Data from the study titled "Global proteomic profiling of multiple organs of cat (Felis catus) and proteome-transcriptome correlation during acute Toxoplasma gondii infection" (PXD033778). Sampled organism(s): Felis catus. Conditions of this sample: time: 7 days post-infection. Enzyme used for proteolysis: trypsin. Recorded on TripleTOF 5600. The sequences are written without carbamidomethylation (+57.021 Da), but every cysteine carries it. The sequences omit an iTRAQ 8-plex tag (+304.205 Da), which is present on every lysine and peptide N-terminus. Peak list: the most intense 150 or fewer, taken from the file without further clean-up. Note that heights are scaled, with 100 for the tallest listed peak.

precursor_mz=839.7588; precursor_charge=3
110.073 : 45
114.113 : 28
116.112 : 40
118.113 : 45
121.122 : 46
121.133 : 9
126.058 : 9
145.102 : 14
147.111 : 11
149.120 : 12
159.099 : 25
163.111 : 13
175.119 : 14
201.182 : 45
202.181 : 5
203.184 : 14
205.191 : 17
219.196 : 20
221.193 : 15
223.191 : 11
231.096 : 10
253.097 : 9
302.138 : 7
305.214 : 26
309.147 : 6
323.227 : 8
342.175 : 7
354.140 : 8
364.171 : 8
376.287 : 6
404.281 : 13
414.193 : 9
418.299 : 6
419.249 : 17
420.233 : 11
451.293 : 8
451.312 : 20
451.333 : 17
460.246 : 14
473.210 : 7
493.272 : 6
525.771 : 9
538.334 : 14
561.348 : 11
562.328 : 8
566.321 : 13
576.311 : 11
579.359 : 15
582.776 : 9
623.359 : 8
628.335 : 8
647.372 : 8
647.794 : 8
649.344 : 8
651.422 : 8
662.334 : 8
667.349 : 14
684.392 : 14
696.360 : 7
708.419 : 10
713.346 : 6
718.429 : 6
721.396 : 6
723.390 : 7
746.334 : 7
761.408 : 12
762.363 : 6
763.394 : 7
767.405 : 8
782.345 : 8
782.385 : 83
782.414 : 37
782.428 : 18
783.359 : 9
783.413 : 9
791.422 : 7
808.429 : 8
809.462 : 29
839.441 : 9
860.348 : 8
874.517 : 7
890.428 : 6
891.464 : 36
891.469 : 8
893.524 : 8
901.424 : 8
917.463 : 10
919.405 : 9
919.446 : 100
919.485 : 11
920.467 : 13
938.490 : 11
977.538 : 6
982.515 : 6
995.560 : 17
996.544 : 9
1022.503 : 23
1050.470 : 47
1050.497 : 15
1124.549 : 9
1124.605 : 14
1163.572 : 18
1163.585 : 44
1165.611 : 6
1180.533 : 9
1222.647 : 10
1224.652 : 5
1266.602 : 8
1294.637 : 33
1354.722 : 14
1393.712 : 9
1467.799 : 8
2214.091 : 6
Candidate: NFTDHMLMVEWTEQK
ID confidence: 99%
Modifications: only the fixed ones | Elemental formula: C98[13C]14H173N27[15N]2O32S2 | Precursor error: -4.3 ppm | Share of listed intensity explained: 44% | Bond coverage: 12 of 14 | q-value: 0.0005 | Measured neutral mass: 2516.255 Da | Stretches of unproven order: T3-D4, E13-Q14
What each peak is: imm H at 110.073, reporter at 114.113, reporter at 116.112, reporter at 118.113, reporter at 121.122, tag ion at 305.214, TDH internal at 354.140, b1 at 419.249, y1 at 451.312, a2 at 538.334, b2 at 566.321, y3 at 708.419, b4 at 782.385, y4 at 809.462, a5 at 891.464, b5 at 919.446, y5-18 at 977.538, y5 at 995.560, a6 at 1022.503, b6 at 1050.497, y6 at 1124.605, b7 at 1163.585, b8 at 1294.637, y8 at 1354.722, b9 at 1393.712, y9 at 1467.799